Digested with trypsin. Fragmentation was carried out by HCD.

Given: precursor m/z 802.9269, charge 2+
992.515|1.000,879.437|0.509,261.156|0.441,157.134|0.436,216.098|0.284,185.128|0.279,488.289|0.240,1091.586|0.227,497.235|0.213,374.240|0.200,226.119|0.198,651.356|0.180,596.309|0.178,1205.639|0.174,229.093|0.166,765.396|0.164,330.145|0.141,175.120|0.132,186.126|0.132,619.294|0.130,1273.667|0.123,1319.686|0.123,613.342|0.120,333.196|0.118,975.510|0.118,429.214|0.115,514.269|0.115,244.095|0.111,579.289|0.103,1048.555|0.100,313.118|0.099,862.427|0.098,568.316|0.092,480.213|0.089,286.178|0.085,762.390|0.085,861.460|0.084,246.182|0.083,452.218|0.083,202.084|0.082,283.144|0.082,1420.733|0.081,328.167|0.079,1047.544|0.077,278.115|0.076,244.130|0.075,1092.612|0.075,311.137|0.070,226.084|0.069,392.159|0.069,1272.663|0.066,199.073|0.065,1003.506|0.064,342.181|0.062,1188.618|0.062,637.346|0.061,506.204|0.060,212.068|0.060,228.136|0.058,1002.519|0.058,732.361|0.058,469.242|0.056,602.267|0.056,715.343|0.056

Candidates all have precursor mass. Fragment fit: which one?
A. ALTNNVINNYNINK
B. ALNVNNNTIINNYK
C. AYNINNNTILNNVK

A (ALTNNVINNYNINK). b and y ions matched in the spectrum: 15 for A, 3 for B and 1 for C.

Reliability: 0.99
Ion assignments:
157.134 a2
185.128 b2
216.098 internal-TN
228.136 internal-IN
229.093 internal-NN
244.130 y2-NH3
261.156 y2
278.115 internal-NY
286.178 b3
328.167 internal-NNV
330.145 internal-TNN
342.181 internal-INN
374.240 y3
392.159 internal-NNY
429.214 internal-TNNV
488.289 y4
497.235 b5-NH3
506.204 internal-NNYN
514.269 b5
596.309 b6-NH3
613.342 b6
651.356 y5
765.396 y6
862.427 y7-NH3
879.437 y7
975.510 y8-NH3
992.515 y8
1091.586 y9
1188.618 y10-NH3
1205.639 y10
1319.686 y11
1420.733 y12